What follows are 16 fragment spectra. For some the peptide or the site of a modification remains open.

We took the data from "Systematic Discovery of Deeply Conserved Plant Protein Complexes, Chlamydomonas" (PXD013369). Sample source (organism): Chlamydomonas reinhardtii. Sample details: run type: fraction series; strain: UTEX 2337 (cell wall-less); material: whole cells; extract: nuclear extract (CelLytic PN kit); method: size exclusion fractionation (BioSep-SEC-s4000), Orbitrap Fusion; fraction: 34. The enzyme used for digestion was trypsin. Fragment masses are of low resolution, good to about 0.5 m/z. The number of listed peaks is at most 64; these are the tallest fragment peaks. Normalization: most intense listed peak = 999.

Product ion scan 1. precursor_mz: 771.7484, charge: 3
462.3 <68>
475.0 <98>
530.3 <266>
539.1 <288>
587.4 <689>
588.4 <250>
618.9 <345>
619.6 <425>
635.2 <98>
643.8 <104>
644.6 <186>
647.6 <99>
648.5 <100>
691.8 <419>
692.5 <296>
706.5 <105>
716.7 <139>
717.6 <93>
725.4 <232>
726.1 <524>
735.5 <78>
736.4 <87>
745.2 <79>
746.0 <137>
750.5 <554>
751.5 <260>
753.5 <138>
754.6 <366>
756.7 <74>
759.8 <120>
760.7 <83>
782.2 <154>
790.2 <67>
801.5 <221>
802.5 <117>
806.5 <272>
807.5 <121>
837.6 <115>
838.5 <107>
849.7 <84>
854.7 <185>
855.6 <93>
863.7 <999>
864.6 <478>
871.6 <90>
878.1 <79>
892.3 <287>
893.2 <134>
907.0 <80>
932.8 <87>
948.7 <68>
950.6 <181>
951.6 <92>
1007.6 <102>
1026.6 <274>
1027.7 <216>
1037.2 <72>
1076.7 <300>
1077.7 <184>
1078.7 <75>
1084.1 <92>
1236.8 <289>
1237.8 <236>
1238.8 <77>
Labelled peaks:
* 475.0 = b8^2
* 530.3 = y5
* 539.1 = b9^2
* 587.4 = y6
* 588.4 = y6 13C
* 618.9 = y11^2
* 716.7 = b12-H2O^2
* 750.5 = y7
* 751.5 = y7 13C
* 756.7 = y13^2
* 782.2 = b13^2
* 801.5 = b7
* 802.5 = b7 13C
* 854.7 = b14-H2O^2
* 863.7 = b14^2
* 892.3 = b15^2
* 948.7 = b8
* 1026.6 = y9
* 1027.7 = y9 13C
* 1076.7 = b9
* 1077.7 = b9 13C
* 1236.8 = y11
* 1237.8 = y11 13C
Interpretation: ARLPYTVFQPLYIYGPNTAK with an M+1 precursor - strong, 85%; other - very weak, 15%
Formula: C111H166N26O28
Calculated monoisotopic mass: 2311.2365 Da
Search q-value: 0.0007

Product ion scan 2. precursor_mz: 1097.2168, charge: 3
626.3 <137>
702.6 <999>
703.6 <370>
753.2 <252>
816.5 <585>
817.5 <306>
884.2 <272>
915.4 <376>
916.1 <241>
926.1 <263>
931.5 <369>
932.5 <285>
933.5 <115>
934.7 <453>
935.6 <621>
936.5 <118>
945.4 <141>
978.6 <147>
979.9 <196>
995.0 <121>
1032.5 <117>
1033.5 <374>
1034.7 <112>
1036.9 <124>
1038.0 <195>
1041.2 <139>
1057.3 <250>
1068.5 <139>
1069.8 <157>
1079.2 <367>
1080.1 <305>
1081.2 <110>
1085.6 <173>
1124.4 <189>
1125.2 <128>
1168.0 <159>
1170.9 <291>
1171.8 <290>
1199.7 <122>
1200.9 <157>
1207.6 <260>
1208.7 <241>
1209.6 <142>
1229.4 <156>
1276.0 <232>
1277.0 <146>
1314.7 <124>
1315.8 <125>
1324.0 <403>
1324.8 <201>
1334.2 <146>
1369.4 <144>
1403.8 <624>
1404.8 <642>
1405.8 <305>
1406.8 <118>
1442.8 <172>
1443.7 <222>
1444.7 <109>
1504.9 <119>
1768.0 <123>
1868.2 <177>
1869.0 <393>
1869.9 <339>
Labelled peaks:
* 626.3 = b7
* 702.6 = y13^2
* 753.2 = y14^2
* 816.5 = y8
* 817.5 = y8 13C
* 915.4 = y17^2
* 931.5 = y9
* 1041.2 = b22^2
* 1207.6 = y11
* 1208.7 = y11 13C
* 1403.8 = y13
* 1404.8 = y13 13C
* 1504.9 = y14
Interpretation: GLLGDAVSGGGAM(ox)LNEPN(deam)LTPVLYDPLASEGSR with an M+2 precursor - weak, 50%; GLLGDAVSGGGAM(ox)LNEPNLTPVLYDPLASEGSR with an M+3 precursor - very weak, 30%; GLLGDAVSGGGAM(ox)LN(deam)EPNLTPVLYDPLASEGSR with an M+2 precursor - very weak, 10%
Organism: Chlamydomonas reinhardtii

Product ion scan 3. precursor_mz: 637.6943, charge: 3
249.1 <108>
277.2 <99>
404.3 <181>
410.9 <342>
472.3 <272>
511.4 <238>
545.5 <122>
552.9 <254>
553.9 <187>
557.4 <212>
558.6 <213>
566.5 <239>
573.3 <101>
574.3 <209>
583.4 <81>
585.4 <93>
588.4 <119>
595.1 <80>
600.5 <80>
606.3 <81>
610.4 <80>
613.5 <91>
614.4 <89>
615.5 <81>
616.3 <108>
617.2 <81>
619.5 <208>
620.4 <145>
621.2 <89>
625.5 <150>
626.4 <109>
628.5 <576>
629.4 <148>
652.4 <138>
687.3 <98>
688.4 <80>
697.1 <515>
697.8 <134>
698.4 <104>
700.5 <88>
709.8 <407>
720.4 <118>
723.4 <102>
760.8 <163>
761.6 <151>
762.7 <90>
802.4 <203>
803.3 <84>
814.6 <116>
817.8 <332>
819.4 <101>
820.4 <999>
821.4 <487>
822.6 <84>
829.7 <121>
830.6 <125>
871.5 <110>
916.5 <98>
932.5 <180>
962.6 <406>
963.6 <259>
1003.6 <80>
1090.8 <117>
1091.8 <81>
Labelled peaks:
* 249.1 = a2
* 277.2 = b2
* 410.9 = y8^2
* 652.4 = y6
* 697.1 = y13^2
* 723.4 = y7
* 817.8 = y15^2 or b15^2
* 820.4 = y8
* 821.4 = y8 13C
* 962.6 = b8
* 963.6 = b8 13C
* 1090.8 = b9
* 1091.8 = b9 13C
Interpretation: YLIKPAYLKPASTTSTR with an M+1 precursor - very strong, 99%
Formula: C88H144N22O25
Calculated monoisotopic mass: 1909.0673 Da
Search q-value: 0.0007
Organism: Chlamydomonas reinhardtii

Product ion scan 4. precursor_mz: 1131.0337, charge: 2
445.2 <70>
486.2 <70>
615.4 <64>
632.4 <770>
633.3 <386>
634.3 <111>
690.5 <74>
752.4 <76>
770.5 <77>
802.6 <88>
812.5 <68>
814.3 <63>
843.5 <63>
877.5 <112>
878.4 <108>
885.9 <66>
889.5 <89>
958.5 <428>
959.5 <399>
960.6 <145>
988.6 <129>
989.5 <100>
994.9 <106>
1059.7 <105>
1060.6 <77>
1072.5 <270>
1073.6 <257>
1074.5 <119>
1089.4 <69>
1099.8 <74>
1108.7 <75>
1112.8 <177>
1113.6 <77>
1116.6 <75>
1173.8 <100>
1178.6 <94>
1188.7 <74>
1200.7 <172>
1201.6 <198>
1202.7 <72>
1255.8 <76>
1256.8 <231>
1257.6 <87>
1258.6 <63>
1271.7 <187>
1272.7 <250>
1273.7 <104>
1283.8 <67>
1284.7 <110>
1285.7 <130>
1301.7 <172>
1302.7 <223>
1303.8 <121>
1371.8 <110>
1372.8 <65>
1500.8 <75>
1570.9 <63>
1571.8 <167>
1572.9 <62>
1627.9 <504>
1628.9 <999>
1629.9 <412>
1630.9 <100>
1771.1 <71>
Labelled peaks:
* 615.4 = y5-NH3
* 632.4 = y5
* 633.3 = y5 13C
* 843.5 = y7-H2O
* 889.5 = b9
* 958.5 = y8
* 988.6 = b10
* 989.5 = b10 13C
* 1059.7 = b11 or y19^2
* 1073.6 = y9
* 1074.5 = y9 13C
* 1201.6 = y10
* 1202.7 = y10 13C
* 1272.7 = y11
* 1273.7 = y11 13C
* 1284.7 = b13-H2O
* 1285.7 = b13-NH3
* 1302.7 = b13
* 1303.8 = b13 13C
* 1371.8 = y12
* 1372.8 = y12 13C
* 1500.8 = y13
* 1571.8 = y14
* 1572.9 = y14 13C
* 1628.9 = b16
* 1629.9 = b16 13C
Interpretation: AAEAFAQAEVAKN(deam)PNDPEMQK with an M+1 precursor - strong, 85%; other - very weak, 15%
Formula: C96H150N26O35S
Calculated monoisotopic mass: 2259.0478 Da
Organism: Chlamydomonas reinhardtii

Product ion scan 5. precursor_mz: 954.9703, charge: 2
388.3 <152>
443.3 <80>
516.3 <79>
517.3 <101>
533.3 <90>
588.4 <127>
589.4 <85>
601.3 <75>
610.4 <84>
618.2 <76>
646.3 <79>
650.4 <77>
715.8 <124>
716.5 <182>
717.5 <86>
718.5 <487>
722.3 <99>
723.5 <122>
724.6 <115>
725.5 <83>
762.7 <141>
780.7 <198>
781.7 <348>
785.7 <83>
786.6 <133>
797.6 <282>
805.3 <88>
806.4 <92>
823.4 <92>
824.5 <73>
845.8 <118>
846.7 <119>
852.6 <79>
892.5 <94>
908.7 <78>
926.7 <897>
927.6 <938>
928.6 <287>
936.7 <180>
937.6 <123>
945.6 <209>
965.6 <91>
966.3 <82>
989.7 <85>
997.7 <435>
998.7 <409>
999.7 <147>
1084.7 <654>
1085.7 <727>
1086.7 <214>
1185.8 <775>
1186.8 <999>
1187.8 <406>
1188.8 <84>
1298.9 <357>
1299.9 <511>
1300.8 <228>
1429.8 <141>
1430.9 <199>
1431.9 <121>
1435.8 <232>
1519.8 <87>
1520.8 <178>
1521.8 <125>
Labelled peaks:
* 388.3 = y4
* 517.3 = y5
* 588.4 = y6
* 715.8 = y14^2
* 716.5 = y7
* 717.5 = y7 13C
* 722.3 = b6
* 805.3 = b7-H2O
* 823.4 = b7
* 845.8 = y16^2
* 892.5 = b8-H2O
* 908.7 = y9-H2O
* 926.7 = y9
* 997.7 = y10
* 1084.7 = y11
* 1185.8 = y12
* 1298.9 = y13
* 1429.8 = y14
* 1519.8 = b14
Interpretation: GC(cam)EMMLTSAPIKAEAGLK with an M+2 precursor - very strong, 99%
Formula: C80H139N21O26S3
Calculated monoisotopic mass: 1905.9362 Da
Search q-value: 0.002
Organism: Chlamydomonas reinhardtii

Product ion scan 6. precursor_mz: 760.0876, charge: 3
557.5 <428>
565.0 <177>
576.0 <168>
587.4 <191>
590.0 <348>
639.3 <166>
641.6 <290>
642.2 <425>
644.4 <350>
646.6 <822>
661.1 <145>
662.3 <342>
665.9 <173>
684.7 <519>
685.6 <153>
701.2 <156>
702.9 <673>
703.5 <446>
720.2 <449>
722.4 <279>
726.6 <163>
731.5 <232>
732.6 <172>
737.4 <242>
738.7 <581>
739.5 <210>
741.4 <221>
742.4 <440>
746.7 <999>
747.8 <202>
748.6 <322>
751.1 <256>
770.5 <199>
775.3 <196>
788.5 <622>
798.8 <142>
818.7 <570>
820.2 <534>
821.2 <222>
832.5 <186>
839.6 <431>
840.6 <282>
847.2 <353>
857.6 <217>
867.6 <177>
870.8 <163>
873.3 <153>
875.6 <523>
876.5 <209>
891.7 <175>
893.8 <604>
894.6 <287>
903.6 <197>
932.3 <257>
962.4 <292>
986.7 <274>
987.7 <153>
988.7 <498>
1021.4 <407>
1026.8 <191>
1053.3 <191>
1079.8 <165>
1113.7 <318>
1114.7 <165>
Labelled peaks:
* 590.0 = b11^2
* 639.3 = b6
* 646.6 = b12^2
* 702.9 = y12^2
* 720.2 = b13^2
* 742.4 = y6
* 746.7 = y13^2
* 820.2 = y14^2
* 839.6 = y7
* 840.6 = y7 13C
* 893.8 = y15^2
* 962.4 = y16^2
* 986.7 = y8
* 987.7 = y8 13C
Interpretation: LLGAHFFSPAHIM(ox)PLLEIVR with an M+1 precursor - moderate, 80%; other - very weak, 20%

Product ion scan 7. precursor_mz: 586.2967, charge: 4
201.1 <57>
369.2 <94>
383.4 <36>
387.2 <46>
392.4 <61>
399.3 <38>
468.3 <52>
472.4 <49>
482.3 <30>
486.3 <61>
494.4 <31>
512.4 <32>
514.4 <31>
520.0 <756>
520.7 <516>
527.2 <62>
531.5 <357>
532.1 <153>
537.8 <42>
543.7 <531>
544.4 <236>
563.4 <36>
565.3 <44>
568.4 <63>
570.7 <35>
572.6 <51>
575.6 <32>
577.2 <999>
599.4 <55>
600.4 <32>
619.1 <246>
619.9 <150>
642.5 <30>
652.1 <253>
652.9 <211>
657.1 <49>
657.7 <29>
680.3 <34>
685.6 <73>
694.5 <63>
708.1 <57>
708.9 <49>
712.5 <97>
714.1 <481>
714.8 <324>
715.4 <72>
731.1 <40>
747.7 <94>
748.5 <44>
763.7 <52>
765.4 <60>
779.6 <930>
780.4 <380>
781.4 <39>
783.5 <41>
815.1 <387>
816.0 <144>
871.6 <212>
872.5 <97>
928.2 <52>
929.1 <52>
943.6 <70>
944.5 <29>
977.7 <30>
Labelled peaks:
* 201.1 = b2
* 369.2 = b4-H2O
* 387.2 = b4
* 468.3 = b5-H2O
* 486.3 = b5
* 520.0 = y13^3
* 543.7 = y14^3
* 599.4 = b6
* 619.1 = y16^3
* 652.1 = y17^3
* 694.5 = b7-H2O
* 712.5 = b7
* 714.1 = y19^3
* 747.7 = y20^3
* 765.4 = b8-H2O
* 779.6 = y13^2
* 783.5 = b8
* 815.1 = y14^2
* 871.6 = y15^2
* 977.7 = y17^2
Interpretation: VTSVVLIAPSSDTHTFNMHQR with an M+2 precursor - very strong, 99%
Formula: C101H162N30O32S
Calculated monoisotopic mass: 2339.1692 Da
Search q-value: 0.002

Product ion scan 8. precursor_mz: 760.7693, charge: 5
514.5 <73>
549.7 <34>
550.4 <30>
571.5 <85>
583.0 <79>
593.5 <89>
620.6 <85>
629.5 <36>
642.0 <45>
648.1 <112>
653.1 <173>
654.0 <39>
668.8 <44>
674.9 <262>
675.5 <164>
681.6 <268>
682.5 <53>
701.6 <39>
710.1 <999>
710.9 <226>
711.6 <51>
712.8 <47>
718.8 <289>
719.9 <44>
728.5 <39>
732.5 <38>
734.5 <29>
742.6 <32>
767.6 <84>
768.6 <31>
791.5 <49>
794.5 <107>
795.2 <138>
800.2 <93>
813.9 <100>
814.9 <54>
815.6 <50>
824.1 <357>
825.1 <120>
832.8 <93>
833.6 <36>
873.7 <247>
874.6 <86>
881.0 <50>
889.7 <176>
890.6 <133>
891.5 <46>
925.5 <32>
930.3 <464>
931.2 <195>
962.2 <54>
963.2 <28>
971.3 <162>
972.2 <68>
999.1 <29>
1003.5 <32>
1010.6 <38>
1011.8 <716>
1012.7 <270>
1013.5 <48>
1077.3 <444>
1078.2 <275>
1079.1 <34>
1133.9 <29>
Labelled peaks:
* 571.5 = y9^2
* 620.6 = b16^3
* 653.1 = y10^2
* 674.9 = b17^3
* 681.6 = y11^2
* 710.1 = y12^2
* 767.6 = y13^2
* 800.2 = b14^2
* 824.1 = y14^2
* 873.7 = b15^2
* 889.7 = y15^2
* 930.3 = b16^2 or y7
* 971.3 = y16^2
* 1011.8 = b17^2
* 1077.3 = b18^2
Interpretation: KAAPPNQRLDYTENFLYMLDGGYNPQYRPNPR with an M+1 precursor - moderate, 65%; KAAPPNQRLDYTEN(deam)FLYMLDGGYNPQYRPNPR - very weak, 10%; KAAPPN(deam)QRLDYTENFLYMLDGGYNPQYRPNPR - very weak, 5%; other - very weak, 20%

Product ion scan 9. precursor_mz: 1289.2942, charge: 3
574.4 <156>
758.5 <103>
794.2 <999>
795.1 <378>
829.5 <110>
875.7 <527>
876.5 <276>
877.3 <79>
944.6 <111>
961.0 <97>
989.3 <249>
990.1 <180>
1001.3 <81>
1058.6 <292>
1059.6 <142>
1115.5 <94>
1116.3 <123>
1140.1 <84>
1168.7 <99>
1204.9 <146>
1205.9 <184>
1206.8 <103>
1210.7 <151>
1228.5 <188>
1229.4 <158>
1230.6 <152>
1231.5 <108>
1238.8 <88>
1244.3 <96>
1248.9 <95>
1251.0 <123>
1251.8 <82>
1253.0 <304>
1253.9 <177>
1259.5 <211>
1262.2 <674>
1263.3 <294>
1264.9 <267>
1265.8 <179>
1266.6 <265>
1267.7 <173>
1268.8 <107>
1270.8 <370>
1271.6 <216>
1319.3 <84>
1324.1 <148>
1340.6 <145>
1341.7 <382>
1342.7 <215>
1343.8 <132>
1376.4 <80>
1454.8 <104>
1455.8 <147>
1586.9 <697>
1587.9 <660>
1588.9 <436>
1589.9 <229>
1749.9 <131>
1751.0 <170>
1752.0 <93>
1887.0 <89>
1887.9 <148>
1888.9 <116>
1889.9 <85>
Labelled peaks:
* 574.4 = y6
* 758.5 = y8
* 794.2 = y16^2
* 829.5 = y9
* 875.7 = y17^2
* 944.6 = y10
* 961.0 = y19^2
* 989.3 = y20^2
* 1001.3 = b18^2
* 1058.6 = y11
* 1059.6 = y11 13C
* 1115.5 = b9
* 1210.7 = b10-H2O
* 1228.5 = b10
* 1229.4 = b10 13C
* 1341.7 = b11
* 1342.7 = b11 13C
* 1454.8 = b12
* 1586.9 = y16
* 1587.9 = y16 13C
* 1749.9 = y17
* 1751.0 = y17 13C
* 1887.0 = b16
Interpretation: FAPFDQDFFLILDM(ox)AVGGLYPGFNINDAAIAEGAAR with an M+3 precursor - weak, 60%; FAPFDQDFFLILDM(ox)AVGGLYPGFN(deam)INDAAIAEGAAR with an M+2 precursor - very weak, 20%; FAPFDQDFFLILDM(ox)AVGGLYPGFNIN(deam)DAAIAEGAAR with an M+2 precursor - very weak, 10%
Organism: Chlamydomonas reinhardtii

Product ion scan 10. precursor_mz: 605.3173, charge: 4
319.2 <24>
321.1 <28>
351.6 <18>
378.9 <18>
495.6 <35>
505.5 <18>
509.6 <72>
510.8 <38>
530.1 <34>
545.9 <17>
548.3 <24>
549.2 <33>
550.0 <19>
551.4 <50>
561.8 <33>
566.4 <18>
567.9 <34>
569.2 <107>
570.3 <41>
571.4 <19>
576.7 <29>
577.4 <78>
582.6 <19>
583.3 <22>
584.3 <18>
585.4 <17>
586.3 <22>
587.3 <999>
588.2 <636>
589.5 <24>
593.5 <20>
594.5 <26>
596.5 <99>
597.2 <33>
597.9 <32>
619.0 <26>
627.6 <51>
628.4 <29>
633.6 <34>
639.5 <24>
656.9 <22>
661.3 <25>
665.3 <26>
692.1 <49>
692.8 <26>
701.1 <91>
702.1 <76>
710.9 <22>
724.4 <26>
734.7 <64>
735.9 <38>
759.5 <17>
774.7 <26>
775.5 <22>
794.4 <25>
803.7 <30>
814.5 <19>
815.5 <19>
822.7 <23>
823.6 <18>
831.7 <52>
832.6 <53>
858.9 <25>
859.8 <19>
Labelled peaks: none
Interpretation: not identified

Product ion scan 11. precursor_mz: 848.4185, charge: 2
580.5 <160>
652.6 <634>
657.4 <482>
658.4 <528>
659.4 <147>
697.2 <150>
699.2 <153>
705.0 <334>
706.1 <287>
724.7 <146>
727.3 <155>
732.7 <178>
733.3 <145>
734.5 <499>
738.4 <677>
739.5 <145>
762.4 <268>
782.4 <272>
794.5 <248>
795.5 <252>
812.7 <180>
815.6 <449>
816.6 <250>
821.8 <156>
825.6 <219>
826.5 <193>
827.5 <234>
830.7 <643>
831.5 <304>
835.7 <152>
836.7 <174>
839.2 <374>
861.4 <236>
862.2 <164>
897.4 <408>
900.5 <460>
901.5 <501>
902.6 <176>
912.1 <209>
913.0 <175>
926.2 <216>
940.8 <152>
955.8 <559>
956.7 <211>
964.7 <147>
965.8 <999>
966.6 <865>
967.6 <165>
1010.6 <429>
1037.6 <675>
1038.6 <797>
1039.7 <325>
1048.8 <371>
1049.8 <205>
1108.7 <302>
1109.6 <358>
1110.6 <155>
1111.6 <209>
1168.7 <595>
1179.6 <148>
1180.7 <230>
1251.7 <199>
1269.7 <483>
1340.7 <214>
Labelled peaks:
* 657.4 = y6 or b8
* 697.2 = y14^2
* 732.7 = y15^2
* 794.5 = b9
* 825.6 = y7-H2O
* 900.5 = y8
* 1037.6 = y9
* 1108.7 = y10
* 1179.6 = y11
Interpretation: VMAAAAAAHGWPAGAWR with an M+2 precursor - weak, 55%; other - weak, 45%

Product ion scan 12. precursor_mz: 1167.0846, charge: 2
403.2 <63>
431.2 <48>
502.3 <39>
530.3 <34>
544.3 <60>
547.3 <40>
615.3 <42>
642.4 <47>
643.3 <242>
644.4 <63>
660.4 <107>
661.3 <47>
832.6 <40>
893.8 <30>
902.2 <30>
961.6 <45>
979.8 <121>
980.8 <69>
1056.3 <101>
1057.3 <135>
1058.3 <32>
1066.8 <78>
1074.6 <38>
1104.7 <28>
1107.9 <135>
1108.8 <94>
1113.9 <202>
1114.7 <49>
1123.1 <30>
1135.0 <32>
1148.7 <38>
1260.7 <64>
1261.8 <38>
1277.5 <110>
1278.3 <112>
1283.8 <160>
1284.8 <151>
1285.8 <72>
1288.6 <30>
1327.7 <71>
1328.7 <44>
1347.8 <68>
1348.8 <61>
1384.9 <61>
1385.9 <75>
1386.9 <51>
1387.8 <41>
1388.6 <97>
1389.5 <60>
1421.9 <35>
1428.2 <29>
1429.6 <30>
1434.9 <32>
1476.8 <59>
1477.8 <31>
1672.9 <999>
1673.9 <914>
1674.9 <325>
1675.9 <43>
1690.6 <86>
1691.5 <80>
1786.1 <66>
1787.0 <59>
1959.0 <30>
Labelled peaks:
* 530.3 = b5-NH3
* 547.3 = b5
* 642.4 = b6-H2O
* 643.3 = b6-NH3
* 644.4 = b6-NH3 13C
* 660.4 = b6
* 661.3 = b6 13C
* 832.6 = y8
* 893.8 = y17^2
* 961.6 = y9
* 1074.6 = y10
* 1260.7 = y12
* 1261.8 = y12 13C
* 1347.8 = y13
* 1348.8 = y13 13C
* 1476.8 = y14
* 1477.8 = y14 13C
* 1672.9 = y16
* 1673.9 = y16 13C
* 1786.1 = y17
* 1787.0 = y17 13C
Interpretation: VGNYLIPVESGEIEGAETVMPK with an M+1 precursor - strong, 90%
Formula: C103H166N24O35S
Calculated monoisotopic mass: 2331.1668 Da
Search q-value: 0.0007

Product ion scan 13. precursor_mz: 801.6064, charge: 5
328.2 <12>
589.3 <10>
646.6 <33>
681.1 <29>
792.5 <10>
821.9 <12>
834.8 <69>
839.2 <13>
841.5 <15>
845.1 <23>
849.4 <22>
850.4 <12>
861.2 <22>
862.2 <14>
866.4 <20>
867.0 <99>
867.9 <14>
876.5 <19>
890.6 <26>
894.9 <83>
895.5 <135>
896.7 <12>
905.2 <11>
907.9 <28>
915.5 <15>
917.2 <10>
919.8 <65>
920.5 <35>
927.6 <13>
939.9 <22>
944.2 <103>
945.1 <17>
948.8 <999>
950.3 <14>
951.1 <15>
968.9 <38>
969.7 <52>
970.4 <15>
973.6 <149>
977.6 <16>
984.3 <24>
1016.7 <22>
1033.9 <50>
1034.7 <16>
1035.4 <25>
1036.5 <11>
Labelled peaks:
* 920.5 = y16^2
* 948.8 = b17^2
* 1033.9 = b19^2
Interpretation: IVDVLEMRPNDAADRVTAVPTQFHFHSTSEHLLAGK with an M+2 precursor - weak, 45%; IVDVLEMRPN(deam)DAADRVTAVPTQFHFHSTSEHLLAGK with an M+1 precursor - very weak, 10%; other - weak, 45%

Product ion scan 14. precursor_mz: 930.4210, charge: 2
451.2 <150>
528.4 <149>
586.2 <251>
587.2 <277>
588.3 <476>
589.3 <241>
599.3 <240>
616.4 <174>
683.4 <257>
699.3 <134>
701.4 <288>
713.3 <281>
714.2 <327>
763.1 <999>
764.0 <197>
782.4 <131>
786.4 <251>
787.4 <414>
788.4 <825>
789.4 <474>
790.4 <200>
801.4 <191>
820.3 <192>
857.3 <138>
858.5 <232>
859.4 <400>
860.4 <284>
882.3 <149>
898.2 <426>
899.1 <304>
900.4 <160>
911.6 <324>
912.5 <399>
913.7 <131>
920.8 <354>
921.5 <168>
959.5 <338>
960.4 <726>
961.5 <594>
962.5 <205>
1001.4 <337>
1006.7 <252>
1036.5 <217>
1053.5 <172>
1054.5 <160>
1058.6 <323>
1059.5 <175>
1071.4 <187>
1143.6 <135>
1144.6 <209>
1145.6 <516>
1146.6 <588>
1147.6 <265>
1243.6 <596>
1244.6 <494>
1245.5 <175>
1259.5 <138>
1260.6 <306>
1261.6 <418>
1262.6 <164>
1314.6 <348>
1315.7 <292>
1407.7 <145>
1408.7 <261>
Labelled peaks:
* 528.4 = b5-NH3
* 599.3 = b6-NH3
* 616.4 = b6
* 683.4 = y6
* 763.1 = y14^2
* 782.4 = y7
* 801.4 = b8
* 820.3 = y15^2
* 911.6 = y8
* 920.8 = p-H2O^2
* 1058.6 = y9
* 1243.6 = y11
* 1244.6 = y11 13C
* 1314.6 = y12
* 1315.7 = y12 13C
* 1407.7 = b13
Interpretation: YGNPIAGQFEVC(cam)AM(ox)ASK with an M+1 precursor - very strong, 99%
Formula: C80H123N21O26S2
Calculated monoisotopic mass: 1857.8390 Da
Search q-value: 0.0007
Organism: Chlamydomonas reinhardtii

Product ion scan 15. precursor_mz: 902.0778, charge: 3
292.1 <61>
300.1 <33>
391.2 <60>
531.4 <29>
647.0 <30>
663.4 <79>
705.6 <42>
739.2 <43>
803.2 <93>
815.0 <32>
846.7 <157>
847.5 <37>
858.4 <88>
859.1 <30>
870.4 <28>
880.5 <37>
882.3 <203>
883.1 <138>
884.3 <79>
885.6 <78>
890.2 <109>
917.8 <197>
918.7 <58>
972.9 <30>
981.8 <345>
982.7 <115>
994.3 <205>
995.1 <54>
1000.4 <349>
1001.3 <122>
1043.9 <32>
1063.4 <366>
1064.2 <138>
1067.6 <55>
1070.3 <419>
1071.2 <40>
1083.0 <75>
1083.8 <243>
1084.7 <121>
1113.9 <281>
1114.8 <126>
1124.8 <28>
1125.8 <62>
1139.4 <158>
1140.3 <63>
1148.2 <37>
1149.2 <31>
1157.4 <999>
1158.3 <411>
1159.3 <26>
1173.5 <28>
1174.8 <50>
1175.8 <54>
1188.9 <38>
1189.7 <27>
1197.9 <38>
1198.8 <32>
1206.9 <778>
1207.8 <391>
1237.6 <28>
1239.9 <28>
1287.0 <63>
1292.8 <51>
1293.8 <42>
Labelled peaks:
* 292.1 = b2
* 391.2 = b3
* 803.2 = y15^2
* 846.7 = y16^2
* 858.4 = y24^3
* 870.4 = b7
* 882.3 = y17^2
* 917.8 = y18^2
* 981.8 = y19^2
* 994.3 = b9-H2O
* 995.1 = b9-H2O 13C
* 1063.4 = y20^2
* 1113.9 = y21^2
* 1139.4 = b11-NH3
* 1140.3 = b11-NH3 13C
* 1157.4 = y22^2
* 1206.9 = y23^2
* 1287.0 = y24^2
Interpretation: MC(cam)VSTYQAASGAGAAAM(ox)EELRQ(deam)QTR - weak, 40%; MC(cam)VSTYQAASGAGAAAM(ox)EELRQQ(deam)TR - weak, 40%; MC(cam)VSTYQAASGAGAAAM(ox)EELRQQTR with an M+1 precursor - very weak, 5%
Organism: Chlamydomonas reinhardtii

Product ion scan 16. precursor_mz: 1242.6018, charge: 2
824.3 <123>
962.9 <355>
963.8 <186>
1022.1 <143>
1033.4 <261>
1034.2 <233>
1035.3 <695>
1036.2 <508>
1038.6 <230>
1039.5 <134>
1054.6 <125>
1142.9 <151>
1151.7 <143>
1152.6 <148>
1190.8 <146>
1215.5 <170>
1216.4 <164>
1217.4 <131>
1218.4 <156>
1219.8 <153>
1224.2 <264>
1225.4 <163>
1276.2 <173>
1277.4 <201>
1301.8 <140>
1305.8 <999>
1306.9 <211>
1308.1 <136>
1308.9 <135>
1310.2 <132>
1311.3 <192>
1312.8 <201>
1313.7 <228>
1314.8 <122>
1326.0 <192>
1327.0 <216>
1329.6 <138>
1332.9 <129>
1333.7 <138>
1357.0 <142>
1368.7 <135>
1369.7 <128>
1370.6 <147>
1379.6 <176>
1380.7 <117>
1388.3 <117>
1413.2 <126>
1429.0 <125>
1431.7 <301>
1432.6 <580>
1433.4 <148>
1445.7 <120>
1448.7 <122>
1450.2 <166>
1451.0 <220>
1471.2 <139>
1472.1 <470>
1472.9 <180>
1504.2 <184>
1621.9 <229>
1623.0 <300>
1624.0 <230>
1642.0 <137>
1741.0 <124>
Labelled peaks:
* 824.3 = b8-H2O
* 1054.6 = y9
* 1152.6 = b11-H2O
* 1313.7 = y11
* 1314.8 = y11 13C
* 1642.0 = y14
* 1741.0 = y15
Interpretation: GC(cam)TVPDIVNTIC(cam)VTSIQ(deam)AMQFK with an M+1 precursor - very weak, 20%; GC(cam)TVPDIVNTIC(cam)VTSIQAMQ(deam)FK with an M+1 precursor - very weak, 15%; FQTVRTRESNLGNFVC(cam)DVWR - very weak, 10%; other - weak, 55%